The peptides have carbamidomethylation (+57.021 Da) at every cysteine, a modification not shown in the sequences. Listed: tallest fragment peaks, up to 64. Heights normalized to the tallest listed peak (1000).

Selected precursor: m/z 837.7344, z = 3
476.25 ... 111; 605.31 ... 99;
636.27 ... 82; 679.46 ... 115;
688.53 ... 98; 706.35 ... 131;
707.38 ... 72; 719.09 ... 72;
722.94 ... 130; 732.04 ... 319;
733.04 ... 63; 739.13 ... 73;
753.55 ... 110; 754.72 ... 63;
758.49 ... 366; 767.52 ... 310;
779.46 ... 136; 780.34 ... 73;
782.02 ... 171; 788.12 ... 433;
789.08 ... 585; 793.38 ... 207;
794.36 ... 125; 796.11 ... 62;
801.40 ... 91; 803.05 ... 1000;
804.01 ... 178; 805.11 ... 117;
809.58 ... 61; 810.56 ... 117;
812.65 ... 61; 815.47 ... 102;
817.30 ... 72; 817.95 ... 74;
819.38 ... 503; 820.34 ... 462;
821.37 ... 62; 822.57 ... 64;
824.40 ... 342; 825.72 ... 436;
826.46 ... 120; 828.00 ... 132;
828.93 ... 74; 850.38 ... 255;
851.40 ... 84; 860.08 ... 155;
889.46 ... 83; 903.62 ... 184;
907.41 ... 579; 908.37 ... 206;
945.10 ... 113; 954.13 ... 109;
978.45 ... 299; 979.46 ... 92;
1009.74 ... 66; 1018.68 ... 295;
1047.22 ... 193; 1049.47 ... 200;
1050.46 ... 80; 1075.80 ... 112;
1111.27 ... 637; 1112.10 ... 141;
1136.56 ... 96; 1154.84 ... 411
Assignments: 476.25 = y_6, 605.31 = y_7 +E, 706.35 = y_8 +T, 793.38 = y_9 +S, 850.38 = y_10 +G, 907.41 = y_11 +G, 1136.56 = y_14 +SAA, 796.11 = y_20(2+), 824.40 = b_8, 688.53 = b_15(2+), 803.05 = b_18(2+) +SAA, 860.08 = b_20(2+) +GG, 903.62 = b_21(2+) +S, 954.13 = b_22(2+) +T, 1018.68 = b_23(2+) +E, 1047.22 = b_24(2+) +G, 1075.80 = b_25(2+) +G, 1111.27 = b_26(2+) +A, 1154.84 = b_27(2+) +S, 679.46 = b_15-18(2+), 822.57 = b_19-18(2+), 945.10 = b_22-18(2+), 722.94 = b_16-18(2+) or y_18-18(2+), 732.04 = b_16(2+) or y_18(2+), 758.49 = b_17-18(2+) or y_19-18(2+), 767.52 = y_19(2+) or b_17(2+), 978.45 = y_12 or b_10, 1049.47 = y_13 or b_11, 794.36 = y_9 M+1, 851.40 = y_10 M+1, 908.37 = y_11 M+1
Proposed sequence: CAHSAVVVPGAPASASAAGGSTEGGASGK
ID confidence: high, 99%
Other candidates: -
Modifications: only the fixed ones
Chemical formula: C102H167N33O39S
Error: -0.2 ppm
Intensity explained: 59%
Bonds covered: 13 of 28
Source protein: Galactose oxidase (CHLRE_16g685500v5, A0A2K3CUS2)
Residues: 242-270
Measured neutral mass: 2510.181 Da
Order not fixed by the main ion series: C1-V8, G10-A15, S16-A18, G28-K29

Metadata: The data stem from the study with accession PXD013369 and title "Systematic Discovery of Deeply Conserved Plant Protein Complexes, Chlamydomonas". This sample is of Chlamydomonas reinhardtii origin. Sample details: run type: fraction series; material: whole cells; fraction: 50. The protein sample was treated with trypsin for digestion. Fragmentation method: CID. Fragments were measured at unit resolution, so match them within 0.5 m/z.